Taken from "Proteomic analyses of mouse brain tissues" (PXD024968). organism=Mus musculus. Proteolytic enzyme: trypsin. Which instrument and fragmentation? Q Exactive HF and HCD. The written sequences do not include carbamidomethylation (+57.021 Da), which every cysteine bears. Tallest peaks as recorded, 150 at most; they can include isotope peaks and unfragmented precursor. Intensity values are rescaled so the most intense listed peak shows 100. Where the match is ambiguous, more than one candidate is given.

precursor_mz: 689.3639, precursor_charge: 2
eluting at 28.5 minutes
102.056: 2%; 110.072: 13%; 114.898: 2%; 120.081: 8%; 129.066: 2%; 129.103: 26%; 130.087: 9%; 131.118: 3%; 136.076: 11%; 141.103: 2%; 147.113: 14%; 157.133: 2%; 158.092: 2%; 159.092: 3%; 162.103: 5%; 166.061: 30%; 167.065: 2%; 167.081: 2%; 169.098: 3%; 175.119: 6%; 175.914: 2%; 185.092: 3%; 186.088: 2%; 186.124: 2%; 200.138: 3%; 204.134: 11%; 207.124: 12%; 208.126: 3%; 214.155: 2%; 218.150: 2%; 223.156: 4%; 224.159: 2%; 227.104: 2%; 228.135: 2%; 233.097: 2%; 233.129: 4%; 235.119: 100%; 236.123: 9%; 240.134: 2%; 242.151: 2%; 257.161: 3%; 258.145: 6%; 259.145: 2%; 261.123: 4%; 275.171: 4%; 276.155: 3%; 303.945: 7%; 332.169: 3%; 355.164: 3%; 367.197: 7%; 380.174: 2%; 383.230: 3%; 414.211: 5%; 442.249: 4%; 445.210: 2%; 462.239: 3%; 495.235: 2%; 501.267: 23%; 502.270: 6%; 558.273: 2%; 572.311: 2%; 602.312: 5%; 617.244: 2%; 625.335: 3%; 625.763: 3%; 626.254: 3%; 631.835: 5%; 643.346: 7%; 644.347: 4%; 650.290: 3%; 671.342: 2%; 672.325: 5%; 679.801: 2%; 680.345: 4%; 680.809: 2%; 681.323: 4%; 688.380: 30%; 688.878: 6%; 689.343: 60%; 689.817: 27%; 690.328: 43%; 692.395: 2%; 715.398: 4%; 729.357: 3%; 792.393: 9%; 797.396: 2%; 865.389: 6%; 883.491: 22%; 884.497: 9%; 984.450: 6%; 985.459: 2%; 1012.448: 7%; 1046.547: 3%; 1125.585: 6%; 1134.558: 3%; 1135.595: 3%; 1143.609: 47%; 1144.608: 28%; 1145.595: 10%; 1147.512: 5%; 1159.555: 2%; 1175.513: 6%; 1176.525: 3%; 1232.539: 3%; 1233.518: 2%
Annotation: imm. E 102.056, imm. H 110.072, y_1-H2O 129.103, y_1-NH3 130.087, imm. Y 136.076, internal PA-CO 141.103, y_1 147.113, internal PA 169.098, a_2 207.124, a_2 13C 208.126, internal PE 227.104, internal PY-CO 233.129, b_2 235.119, b_2 13C 236.123, y_2-H2O 257.161, y_2-NH3 258.145, internal PY 261.123, y_2 275.171, b_3 332.169, internal PEQ 355.164, internal PALT 383.230, y_8 2+ 442.249, b_4 495.235, y_4 501.267, y_4 13C 502.270, y_10 2+ 572.311, y_5 602.312, y_11-H2O 2+ 631.835, internal PYPALT 643.346, internal PYPALT 13C 644.347, y_6 715.398, y_8 883.491, y_8 13C 884.497, y_9 1046.547, y_10-H2O 1125.585, y_10 1143.609, y_10 13C 1144.608
Best match: PHPYPALTPEQK (99%)
Mods: none
Molecular formula: C64H96N16O18
Precursor mass error: +3.2 ppm
Explained intensity: 50%
Bonds covered: 8 of 11
Protein: Fructose-bisphosphate aldolase A (Aldoa, P05064)
Location: 2-13
Species: Mus musculus
Neutral mass: 1376.713 Da
Probable second peptide in the scan: SSFRGDTNFYGK [z=2] - y_2 204.134, y_3 367.197, b_6 650.290, y_6 729.357, b_9 1012.448, b_10 1175.513, b_11 1232.539